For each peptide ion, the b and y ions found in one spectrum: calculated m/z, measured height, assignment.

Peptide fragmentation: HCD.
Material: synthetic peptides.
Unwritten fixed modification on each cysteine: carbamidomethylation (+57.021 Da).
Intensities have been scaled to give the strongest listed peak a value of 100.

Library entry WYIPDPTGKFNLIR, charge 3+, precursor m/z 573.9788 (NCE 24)
175.119 (1) [y1]
350.150 (32) [b2]
401.287 (1) [y3]
424.261 (1) [y7++]
463.234 (8) [b3]
474.785 (1) [y8++]
515.330 (1) [y4]
523.311 (48) [y9++]
580.825 (4) [y10++]
629.351 (100) [y11++]
662.398 (2) [y5]
675.314 (1) [b5]
685.893 (55) [y12++]
767.425 (16) [y13++]
790.493 (1) [y6]
847.515 (2) [y7]
948.562 (1) [y8]
1045.615 (3) [y9]
1160.642 (1) [y10]
1257.695 (1) [y11]

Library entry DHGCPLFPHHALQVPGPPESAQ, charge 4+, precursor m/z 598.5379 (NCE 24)
147.076 (59) [y1]
218.114 (13) [y2]
253.093 (5) [b2]
305.146 (6) [y3]
310.115 (1) [b3]
340.645 (1) [b6++]
414.179 (2) [b7++]
434.188 (1) [y4]
461.552 (1) [b12+++]
470.145 (5) [b4]
504.238 (34) [b13+++]
531.235 (3) [b9++]
531.241 (3) [y5]
537.261 (12) [b14+++]
569.612 (1) [b15+++]
588.619 (14) [b16+++]
599.764 (2) [b10++]
620.970 (4) [b17+++]
628.294 (11) [y6]
635.283 (4) [b11++]
653.321 (1) [b18+++]
665.841 (1) [y13++]
680.282 (4) [b6]
685.315 (3) [y7]
691.825 (17) [b12++]
696.335 (8) [b19+++]
725.346 (5) [b20+++]
734.371 (1) [y14++]
749.025 (1) [b21+++]
755.854 (68) [b13++]
782.368 (37) [y8]
782.897 (1) [y15++]
805.388 (100) [b14++]
827.350 (5) [b7]
853.915 (2) [b15++]
881.436 (1) [y9]
882.425 (36) [b16++]
930.952 (4) [b17++]
1043.999 (1) [b19++]
1061.462 (1) [b9]
1087.516 (1) [b20++]
1609.769 (1) [b14]

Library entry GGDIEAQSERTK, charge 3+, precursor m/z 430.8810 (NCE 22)
115.050 (17) [b2]
147.113 (1) [y1]
230.077 (18) [b3]
310.672 (1) [y5++]
343.161 (4) [b4]
374.701 (4) [y6++]
404.262 (1) [y3]
410.220 (29) [y7++]
472.204 (3) [b5]
474.741 (100) [y8++]
531.283 (67) [y9++]
588.796 (96) [y10++]
617.307 (6) [y11++]
620.336 (5) [y5]
748.395 (2) [y6]
819.432 (2) [y7]
948.474 (1) [y8]

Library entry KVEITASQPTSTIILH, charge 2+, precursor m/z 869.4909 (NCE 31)
156.077 (100) [y1]
228.171 (8) [b2]
269.161 (46) [y2]
357.213 (15) [b3]
382.245 (20) [y3]
470.297 (15) [b4]
495.329 (5) [y4]
528.290 (5) [b10++]
571.345 (8) [b5]
596.377 (5) [y5]
622.330 (2) [b12++]
642.382 (12) [b6]
678.872 (3) [b13++]
683.409 (4) [y6]
729.414 (6) [b7]
735.414 (2) [b14++]
784.456 (2) [y7]
805.443 (1) [y15++]
857.473 (25) [b8]
881.509 (39) [y8]
954.525 (1) [b9]
1009.568 (2) [y9]
1055.573 (1) [b10]
1096.600 (15) [y10]
1142.605 (1) [b11]
1167.637 (10) [y11]
1243.653 (5) [b12]
1268.684 (16) [y12]
1356.737 (7) [b13]
1381.769 (4) [y13]
1469.821 (7) [b14]
1510.811 (5) [y14]
1582.905 (6) [b15]
1609.880 (2) [y15]

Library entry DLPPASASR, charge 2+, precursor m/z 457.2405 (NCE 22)
175.119 (1) [y1]
229.118 (4) [b2]
294.659 (1) [y6++]
326.171 (1) [b3]
333.188 (1) [y3]
343.185 (100) [y7++]
399.727 (1) [y8++]
420.220 (1) [y4]
423.224 (1) [b4]
491.257 (1) [y5]
588.310 (8) [y6]
652.330 (1) [b7]
685.363 (11) [y7]

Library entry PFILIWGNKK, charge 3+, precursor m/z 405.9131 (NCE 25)
147.113 (14) [y1]
245.128 (35) [b2]
316.679 (37) [y5++]
358.213 (98) [b3]
446.272 (72) [y4]
471.297 (100) [b4]
486.305 (25) [y8++]
559.840 (23) [y9++]
584.381 (22) [b5]
632.352 (82) [y5]
745.436 (16) [y6]
858.520 (12) [y7]

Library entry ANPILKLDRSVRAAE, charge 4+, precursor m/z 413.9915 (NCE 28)
148.060 (1) [y1]
186.087 (10) [b2]
283.140 (1) [b3]
339.521 (1) [y9+++]
370.221 (1) [b10+++]
382.219 (1) [y10+++]
394.722 (4) [y7++]
419.914 (2) [y11+++]
452.236 (3) [y8++]
457.609 (4) [y12+++]
489.960 (100) [y13+++]
508.778 (11) [y9++]
527.974 (9) [y14+++]
545.304 (1) [y5]
572.825 (14) [y10++]
629.367 (60) [y11++]
632.336 (1) [y6]
685.909 (20) [y12++]
734.436 (2) [y13++]

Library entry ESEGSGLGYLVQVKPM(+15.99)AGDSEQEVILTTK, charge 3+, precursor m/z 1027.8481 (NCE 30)
147.113 (25) [y1]
217.082 (46) [b2]
248.160 (49) [y2]
349.208 (73) [y3]
403.146 (17) [b4]
462.292 (85) [y4]
575.376 (66) [y5]
674.445 (16) [y6]
717.305 (19) [b8]
817.901 (67) [y15++]
881.938 (100) [b17++]
881.948 (100) [y16++]
931.482 (43) [y17++]
995.512 (69) [y18++]
1045.046 (68) [y19++]
1101.588 (69) [y20++]
1183.120 (32) [y21++]
1211.630 (98) [y22++]
1296.683 (29) [y24++]
1319.648 (25) [b13]
1319.669 (25) [y12]
1368.710 (22) [y26++]
1634.794 (98) [y15]

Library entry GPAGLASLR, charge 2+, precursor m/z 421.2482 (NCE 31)
155.081 (48) [b2]
175.119 (11) [y1]
226.119 (15) [b3]
283.140 (7) [b4]
288.203 (2) [y2]
375.235 (11) [y3]
392.737 (11) [y8++]
396.224 (2) [b5]
446.272 (47) [y4]
559.356 (21) [y5]
616.378 (93) [y6]
687.415 (100) [y7]
784.468 (1) [y8]